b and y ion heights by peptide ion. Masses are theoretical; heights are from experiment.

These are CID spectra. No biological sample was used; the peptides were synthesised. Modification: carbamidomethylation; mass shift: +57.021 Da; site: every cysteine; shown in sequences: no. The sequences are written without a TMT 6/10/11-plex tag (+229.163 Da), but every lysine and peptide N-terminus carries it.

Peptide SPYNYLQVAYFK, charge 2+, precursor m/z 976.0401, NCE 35
{317.202, 20.0} b1,
{376.276, 33.0} y1,
{523.344, 44.0} y2,
{549.331, 6.0} y7(2+),
{577.318, 9.0} b3,
{630.863, 2.0} y8(2+),
{686.407, 66.0} y3,
{687.885, 15.0} y9(2+),
{691.361, 27.0} b4,
{757.445, 100.0} y4,
{817.943, 15.0} y11(2+),
{854.425, 43.0} b5,
{856.513, 65.0} y5,
{967.509, 98.0} b6,
{984.572, 31.0} y6,
{1095.567, 54.0} b7,
{1097.656, 44.0} y7,
{1194.636, 58.0} b8,
{1260.719, 25.0} y8,
{1265.673, 47.0} b9,
{1374.762, 20.0} y9,
{1428.736, 32.0} b10,
{1537.825, 4.0} y10,
{1575.804, 21.0} b11,
{1634.878, 79.0} y11

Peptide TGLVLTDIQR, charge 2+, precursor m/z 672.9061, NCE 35
{303.178, 4.0} y2,
{331.218, 6.0} b1,
{388.239, 7.0} b2,
{416.262, 88.0} y3,
{501.323, 18.0} b3,
{531.289, 5.0} y4,
{600.392, 25.0} b4,
{632.336, 7.0} y5,
{713.476, 16.0} b5,
{745.420, 13.0} y6,
{814.524, 10.0} b6,
{844.489, 15.0} y7,
{929.551, 100.0} b7,
{957.573, 4.0} y8,
{1014.594, 16.0} y9,
{1042.635, 11.0} b8,
{1170.693, 11.0} b9

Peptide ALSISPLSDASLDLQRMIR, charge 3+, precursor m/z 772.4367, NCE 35
{288.203, 2.0} y2,
{301.207, 9.0} b1,
{352.205, 1.0} y5(2+),
{408.747, 38.0} y6(2+),
{414.291, 11.0} b2,
{419.243, 5.0} y3,
{466.261, 5.0} y7(2+),
{501.323, 16.0} b3,
{522.803, 3.0} y8(2+),
{566.319, 2.0} y9(2+),
{575.345, 2.0} y4,
{601.837, 100.0} y10(2+),
{614.407, 18.0} b4,
{659.351, 5.0} y11(2+),
{701.440, 36.0} b5,
{702.867, 13.0} y12(2+),
{703.403, 4.0} y5,
{759.409, 2.0} y13(2+),
{798.492, 2.0} b6,
{807.935, 12.0} y14(2+),
{816.487, 10.0} y6,
{851.451, 15.0} y15(2+),
{907.993, 12.0} y16(2+),
{911.576, 9.0} b7,
{931.514, 3.0} y7,
{949.033, 13.0} b16(2+),
{951.509, 25.0} y17(2+),
{998.608, 5.0} b8,
{1008.051, 29.0} y18(2+),
{1014.553, 20.0} b17(2+),
{1044.598, 4.0} y8,
{1071.095, 34.0} b18(2+),
{1113.635, 30.0} b9,
{1131.630, 1.0} y9,
{1184.672, 3.0} b10,
{1202.667, 5.0} y10,
{1271.704, 2.0} b11,
{1384.788, 2.0} b12,
{1499.815, 11.0} b13

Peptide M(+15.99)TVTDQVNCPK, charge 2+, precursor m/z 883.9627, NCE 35
{376.276, 10.0} y1,
{377.206, 12.0} b1,
{473.328, 58.0} y2,
{478.253, 7.0} b2,
{577.322, 14.0} b3,
{633.359, 23.0} y3,
{678.369, 9.0} b4,
{747.402, 38.0} y4,
{793.396, 84.0} b5,
{846.471, 15.0} y5,
{921.455, 13.0} b6,
{974.529, 100.0} y6,
{1020.523, 20.0} b7,
{1089.556, 15.0} y7,
{1134.566, 14.0} b8,
{1190.604, 33.0} y8,
{1289.672, 11.0} y9,
{1294.597, 26.0} b9,
{1390.720, 17.0} y10,
{1391.650, 16.0} b10

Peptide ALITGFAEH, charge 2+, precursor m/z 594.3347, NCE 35
{285.119, 6.0} y2,
{301.207, 3.0} b1,
{356.156, 7.0} y3,
{414.291, 6.0} b2,
{503.225, 3.0} y4,
{527.375, 14.0} b3,
{560.246, 6.0} y5,
{628.423, 9.0} b4,
{661.294, 6.0} y6,
{685.445, 20.0} b5,
{774.378, 3.0} y7,
{832.513, 27.0} b6,
{887.462, 3.0} y8,
{903.550, 36.0} b7,
{1032.593, 100.0} b8

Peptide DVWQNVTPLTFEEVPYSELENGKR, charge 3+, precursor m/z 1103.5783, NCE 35
{345.197, 7.0} b1,
{352.224, 2.0} y4(2+),
{444.266, 7.0} b2,
{473.288, 4.0} y6(2+),
{581.325, 3.0} y8(2+),
{589.398, 3.0} y3,
{630.345, 11.0} b3,
{703.441, 11.0} y4,
{711.383, 26.0} y10(2+),
{758.403, 16.0} b4,
{760.917, 22.0} y11(2+),
{825.438, 13.0} y12(2+),
{832.484, 3.0} y5,
{872.446, 25.0} b5,
{889.960, 2.0} y13(2+),
{945.568, 8.0} y6,
{963.494, 8.0} y14(2+),
{971.515, 40.0} b6,
{1014.018, 19.0} y15(2+),
{1070.560, 2.0} y16(2+),
{1072.562, 86.0} b7,
{1074.610, 12.0} y7,
{1119.086, 26.0} y17(2+),
{1161.642, 10.0} y8,
{1169.615, 26.0} b8,
{1219.144, 12.0} y19(2+),
{1276.166, 19.0} y20(2+),
{1282.699, 13.0} b9,
{1324.706, 6.0} y9,
{1340.195, 8.0} y21(2+),
{1383.747, 5.0} b10,
{1421.759, 100.0} y10,
{1433.235, 21.0} y22(2+),
{1482.769, 9.0} y23(2+),
{1520.827, 9.0} y11,
{1530.815, 2.0} b11,
{1567.808, 9.0} b23(2+),
{1649.870, 3.0} y12,
{1659.858, 2.0} b12,
{1778.912, 4.0} y13,
{1788.901, 6.0} b13,
{1887.969, 7.0} b14,
{1925.981, 2.0} y14

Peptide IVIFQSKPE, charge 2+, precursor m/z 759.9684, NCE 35
{245.113, 2.0} y2,
{343.254, 23.0} b1,
{345.205, 4.0} y4(2+),
{409.234, 1.0} y5(2+),
{442.323, 25.0} b2,
{539.311, 3.0} y7(2+),
{555.407, 31.0} b3,
{588.845, 5.0} y8(2+),
{602.371, 11.0} y3,
{637.915, 100.0} b7(2+),
{686.442, 49.0} b8(2+),
{689.403, 22.0} y4,
{702.475, 30.0} b4,
{817.462, 9.0} y5,
{830.534, 16.0} b5,
{917.566, 12.0} b6,
{964.530, 31.0} y6,
{1077.614, 18.0} y7,
{1176.683, 31.0} y8,
{1274.824, 3.0} b7

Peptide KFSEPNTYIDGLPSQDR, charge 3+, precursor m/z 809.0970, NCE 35
{294.218, 2.0} b1(2+),
{367.752, 3.0} b2(2+),
{411.268, 6.0} b3(2+),
{505.237, 2.0} y4,
{524.316, 8.0} b5(2+),
{582.288, 31.0} y10(2+),
{587.428, 5.0} b1,
{602.289, 65.0} y5,
{632.812, 55.0} y11(2+),
{713.393, 45.0} b8(2+),
{715.373, 6.0} y6,
{734.497, 3.0} b2,
{769.935, 25.0} b9(2+),
{772.395, 100.0} y7,
{821.529, 3.0} b3,
{827.448, 70.0} b10(2+),
{846.397, 2.0} y15(2+),
{855.959, 27.0} b11(2+),
{887.422, 47.0} y8,
{912.501, 52.0} b12(2+),
{950.571, 32.0} b4,
{1000.506, 33.0} y9,
{1004.543, 1.0} b14(2+),
{1068.573, 1.0} b15(2+),
{1126.086, 23.0} b16(2+),
{1161.667, 3.0} b6,
{1163.569, 14.0} y10,
{1262.714, 2.0} b7,
{1264.617, 6.0} y11,
{1378.660, 2.0} y12,
{1425.778, 2.0} b8,
{1475.713, 13.0} y13,
{1823.994, 2.0} b12

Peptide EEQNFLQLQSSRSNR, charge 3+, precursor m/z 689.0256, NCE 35
{289.162, 3.1} y2,
{310.167, 3.1} y5(2+),
{353.683, 4.6} y6(2+),
{359.213, 23.1} b1,
{376.194, 13.8} y3,
{417.712, 4.6} y7(2+),
{474.254, 9.2} y8(2+),
{488.255, 33.8} b2,
{532.295, 3.1} y4,
{538.284, 4.6} y9(2+),
{594.826, 4.6} y10(2+),
{616.314, 36.9} b3,
{619.327, 3.1} y5,
{668.360, 7.7} y11(2+),
{706.359, 4.6} y6,
{725.381, 13.8} y12(2+),
{730.357, 100.0} b4,
{789.411, 29.2} y13(2+),
{834.418, 6.2} y7,
{845.442, 32.3} b12(2+),
{853.932, 64.6} y14(2+),
{877.425, 95.4} b5,
{888.958, 13.8} b13(2+),
{945.979, 73.8} b14(2+),
{947.502, 49.2} y8,
{990.509, 46.1} b6,
{1075.560, 3.1} y9,
{1118.568, 29.2} b7,
{1231.652, 7.7} b8,
{1359.711, 3.1} b9,
{1533.775, 1.5} b11

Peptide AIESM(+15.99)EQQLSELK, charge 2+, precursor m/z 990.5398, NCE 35
{376.276, 66.7} y1,
{414.291, 33.3} b2,
{489.360, 66.7} y2,
{543.334, 66.7} b3,
{630.366, 33.3} b4,
{705.434, 100.0} y4,
{818.518, 66.7} y5,
{946.577, 33.3} y6,
{1074.636, 33.3} y7,
{1203.678, 33.3} y8,
{1275.645, 33.3} b9,
{1437.746, 33.3} y10

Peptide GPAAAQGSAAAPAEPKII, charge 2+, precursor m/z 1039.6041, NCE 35
{384.244, 1.0} b2,
{455.282, 12.0} b3,
{526.319, 12.0} b4,
{569.855, 4.0} y9(2+),
{597.356, 11.0} b5,
{602.444, 3.0} y3,
{699.497, 100.0} y4,
{725.414, 18.0} b6,
{782.436, 7.0} b7,
{812.467, 1.0} y15(2+),
{828.539, 8.0} y5,
{847.986, 1.0} y16(2+),
{869.468, 15.0} b8,
{896.512, 4.0} y17(2+),
{899.576, 4.0} y6,
{917.515, 53.0} b16(2+),
{940.505, 25.0} b9,
{974.057, 51.0} b17(2+),
{996.629, 79.0} y7,
{1011.542, 46.0} b10,
{1067.666, 20.0} y8,
{1082.579, 78.0} b11,
{1138.703, 14.0} y9,
{1179.632, 1.0} b12,
{1209.740, 7.0} y10,
{1250.669, 8.0} b13,
{1296.772, 4.0} y11,
{1353.794, 14.0} y12,
{1379.712, 51.0} b14,
{1481.853, 5.0} y13,
{1552.890, 5.0} y14,
{1623.927, 2.0} y15,
{1792.017, 1.0} y17

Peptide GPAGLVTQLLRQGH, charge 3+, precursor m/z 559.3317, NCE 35
{213.098, 3.0} y2,
{249.133, 1.0} y4(2+),
{305.675, 2.0} y5(2+),
{341.157, 3.0} y3,
{362.217, 3.0} y6(2+),
{426.246, 3.0} y7(2+),
{455.282, 2.0} b3,
{476.770, 10.0} y8(2+),
{497.258, 17.0} y4,
{512.303, 15.0} b4,
{526.304, 5.0} y9(2+),
{610.342, 29.0} y5,
{611.357, 9.0} y11(2+),
{625.387, 47.0} b5,
{668.419, 34.0} b11(2+),
{723.426, 21.0} y6,
{724.456, 37.0} b6,
{732.448, 24.0} b12(2+),
{760.959, 100.0} b13(2+),
{825.503, 5.0} b7,
{851.485, 10.0} y7,
{952.532, 11.0} y8,
{953.562, 11.0} b8,
{1066.646, 2.0} b9

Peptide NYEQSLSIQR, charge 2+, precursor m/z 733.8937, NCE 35
{303.178, 5.0} y2,
{344.213, 41.0} b1,
{416.262, 5.0} y3,
{503.294, 27.0} y4,
{507.276, 41.0} b2,
{562.291, 1.0} y9(2+),
{616.378, 16.0} y5,
{636.319, 100.0} b3,
{703.410, 32.0} y6,
{764.378, 42.0} b4,
{831.468, 87.0} y7,
{851.410, 52.0} b5,
{960.511, 51.0} y8,
{964.494, 54.0} b6,
{1051.526, 53.0} b7,
{1123.574, 65.0} y9,
{1164.610, 21.0} b8,
{1292.668, 42.0} b9